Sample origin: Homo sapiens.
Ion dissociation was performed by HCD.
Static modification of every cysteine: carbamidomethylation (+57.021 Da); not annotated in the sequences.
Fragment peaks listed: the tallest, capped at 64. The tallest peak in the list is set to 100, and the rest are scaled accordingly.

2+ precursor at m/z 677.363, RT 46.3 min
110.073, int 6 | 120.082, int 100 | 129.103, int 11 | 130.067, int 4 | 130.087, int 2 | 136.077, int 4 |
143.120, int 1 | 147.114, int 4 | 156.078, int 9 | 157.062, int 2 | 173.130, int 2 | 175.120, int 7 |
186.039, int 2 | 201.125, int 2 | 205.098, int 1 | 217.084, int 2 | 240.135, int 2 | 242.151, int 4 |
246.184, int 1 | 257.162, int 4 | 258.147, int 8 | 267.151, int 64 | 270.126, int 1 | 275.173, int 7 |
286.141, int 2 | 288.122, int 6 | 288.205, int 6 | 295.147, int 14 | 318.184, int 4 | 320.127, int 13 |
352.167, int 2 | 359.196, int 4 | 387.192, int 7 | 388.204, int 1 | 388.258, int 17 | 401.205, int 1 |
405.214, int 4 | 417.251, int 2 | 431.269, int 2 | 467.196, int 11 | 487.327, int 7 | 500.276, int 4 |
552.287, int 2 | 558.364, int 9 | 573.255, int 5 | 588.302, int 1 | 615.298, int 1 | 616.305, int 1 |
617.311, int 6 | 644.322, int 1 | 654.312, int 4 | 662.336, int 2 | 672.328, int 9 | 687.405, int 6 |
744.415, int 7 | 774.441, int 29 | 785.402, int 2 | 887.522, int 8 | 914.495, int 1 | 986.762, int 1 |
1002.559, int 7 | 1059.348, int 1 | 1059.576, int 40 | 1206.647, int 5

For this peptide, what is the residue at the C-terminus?
Lysine, K.

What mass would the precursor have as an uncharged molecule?
By the relation M = (m/z − 1.00728) × 2, M is 1352.711 Da.

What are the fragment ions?
y1 +K	147.11
y2 +Q	275.17
y3 +I	388.26
y4 +V	487.33
y5 +A	558.36
y6 +E	687.41
y7 +S	774.44
y8 +I	887.52
y9 +D	1002.56
y10 +G	1059.58
y11 +F	1206.65
b2 +FF	295.15
b3 +G	352.17
b4 +D	467.20
y1-H2O	129.10
y1-NH3	130.09
y2-H2O	257.16
y2-NH3	258.15
a2	267.15
internal IS-CO	173.13
internal IS	201.13
internal FG	205.10
internal SE	217.08
internal IQ	242.15
internal GDI	286.14
internal SEA	288.12
internal FGD	320.13
internal SEAV	387.19
internal ISEA	401.21
immonium F	120.08

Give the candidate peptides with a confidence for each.
FFGDISEAVIQK
Reliability: 99%

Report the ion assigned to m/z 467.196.
m/z 467.196 is assigned as b4, that is, the first 4 residues (FFGD), charge 1+.